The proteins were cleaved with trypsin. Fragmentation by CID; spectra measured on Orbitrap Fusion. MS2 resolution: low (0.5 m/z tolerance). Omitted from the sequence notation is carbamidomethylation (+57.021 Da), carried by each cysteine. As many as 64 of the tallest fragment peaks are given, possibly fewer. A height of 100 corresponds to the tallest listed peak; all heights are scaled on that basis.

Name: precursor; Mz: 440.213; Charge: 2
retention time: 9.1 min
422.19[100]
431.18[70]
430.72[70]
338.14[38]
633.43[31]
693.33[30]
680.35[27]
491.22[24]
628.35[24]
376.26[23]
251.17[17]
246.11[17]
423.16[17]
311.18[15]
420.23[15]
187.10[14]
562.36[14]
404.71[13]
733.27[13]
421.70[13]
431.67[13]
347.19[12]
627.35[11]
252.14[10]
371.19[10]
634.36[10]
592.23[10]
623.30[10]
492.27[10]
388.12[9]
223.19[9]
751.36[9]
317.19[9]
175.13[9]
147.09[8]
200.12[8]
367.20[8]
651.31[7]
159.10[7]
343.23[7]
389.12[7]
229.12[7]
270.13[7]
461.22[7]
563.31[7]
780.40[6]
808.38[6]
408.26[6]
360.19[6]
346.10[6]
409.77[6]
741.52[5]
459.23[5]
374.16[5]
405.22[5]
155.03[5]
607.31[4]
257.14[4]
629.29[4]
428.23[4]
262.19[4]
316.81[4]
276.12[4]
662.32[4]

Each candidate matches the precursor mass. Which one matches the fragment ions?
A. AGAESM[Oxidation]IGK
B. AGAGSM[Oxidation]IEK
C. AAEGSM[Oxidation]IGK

B, that is, AGAGSM[Oxidation]IEK. Matching the b and y ions to the spectrum gives 11 for A, 13 for B and 7 for C.

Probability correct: 99%
Assignments: [(431.18, "precursor-H2O^2"), (680.35, "y6"), (491.22, "b6"), (376.26, "y7^2"), (404.71, "y8^2"), (733.27, "b8"), (371.19, "y3-H2O"), (623.30, "y5"), (492.27, "b6 M+1"), (751.36, "y7"), (147.09, "y1"), (200.12, "b3"), (229.12, "a4"), (808.38, "y8"), (257.14, "b4"), (276.12, "y2"), (662.32, "y6-H2O")]